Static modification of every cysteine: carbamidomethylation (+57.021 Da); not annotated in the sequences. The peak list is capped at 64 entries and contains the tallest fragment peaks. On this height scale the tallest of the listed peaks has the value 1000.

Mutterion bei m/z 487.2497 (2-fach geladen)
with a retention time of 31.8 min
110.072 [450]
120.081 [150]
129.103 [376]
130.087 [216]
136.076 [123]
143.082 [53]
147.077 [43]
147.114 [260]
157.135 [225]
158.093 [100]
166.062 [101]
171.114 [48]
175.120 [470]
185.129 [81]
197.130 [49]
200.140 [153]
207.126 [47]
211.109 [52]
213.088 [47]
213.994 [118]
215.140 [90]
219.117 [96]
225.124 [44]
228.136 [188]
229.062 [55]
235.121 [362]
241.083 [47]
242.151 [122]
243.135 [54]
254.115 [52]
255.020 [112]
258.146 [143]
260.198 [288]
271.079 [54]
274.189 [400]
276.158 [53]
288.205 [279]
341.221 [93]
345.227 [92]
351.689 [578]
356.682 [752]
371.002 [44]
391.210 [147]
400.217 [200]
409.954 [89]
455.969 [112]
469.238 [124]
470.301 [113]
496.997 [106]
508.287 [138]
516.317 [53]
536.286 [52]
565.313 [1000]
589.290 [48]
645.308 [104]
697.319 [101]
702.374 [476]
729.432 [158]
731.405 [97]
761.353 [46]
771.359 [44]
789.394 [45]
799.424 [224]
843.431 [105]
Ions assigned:
- y1 +R, 175.120
- y2 +I, 288.205
- y3 +G, 345.227
- y4 +Y, 508.287
- y5 +G, 565.313
- y6 +H, 702.374
- y6 2+, 351.689
- y7 +P, 799.424
- y7 2+, 400.217
- y1-NH3, 158.093
- b3-H2O, 254.115
- a2, 147.077
- immonium H, 110.072
- immonium Y, 136.076
Peptide call: SSPHGYGIR (confidence 0.99)
Formula: C42H64N14O13
Monoisotopic mass: 972.4777 Da
Precursor error: +7.3 ppm
Explained intensity: 39%
Bonds covered: 7 of 8

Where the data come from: Sample source (organism): Homo sapiens. Fragmented by HCD.